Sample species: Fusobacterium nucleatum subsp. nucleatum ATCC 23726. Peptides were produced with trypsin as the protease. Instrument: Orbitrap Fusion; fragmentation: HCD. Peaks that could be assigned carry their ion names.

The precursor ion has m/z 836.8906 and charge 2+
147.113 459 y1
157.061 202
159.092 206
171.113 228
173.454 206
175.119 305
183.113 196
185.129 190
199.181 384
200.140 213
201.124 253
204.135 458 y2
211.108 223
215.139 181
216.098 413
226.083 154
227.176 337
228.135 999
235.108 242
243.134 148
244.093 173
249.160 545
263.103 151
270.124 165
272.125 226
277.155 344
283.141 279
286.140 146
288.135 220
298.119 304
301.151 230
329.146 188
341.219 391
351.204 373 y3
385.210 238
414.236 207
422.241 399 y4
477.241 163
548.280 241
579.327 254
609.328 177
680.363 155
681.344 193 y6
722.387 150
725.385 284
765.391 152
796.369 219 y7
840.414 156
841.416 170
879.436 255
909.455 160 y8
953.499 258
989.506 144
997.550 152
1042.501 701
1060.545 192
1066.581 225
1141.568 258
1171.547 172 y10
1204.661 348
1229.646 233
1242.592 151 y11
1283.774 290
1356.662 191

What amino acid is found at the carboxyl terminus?
Lysine (K)

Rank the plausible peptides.
1. NSQTADFIN(deam)C(cam)VAFGK (good)
Likely interfering peptide: EWSQVYNADFSVAR/2 at m/z 836.39, with y1 = 175.119, y5 = 579.327, y7 = 765.391, y8 = 879.436, y9 = 1042.501, y10 = 1141.568, y12 = 1356.662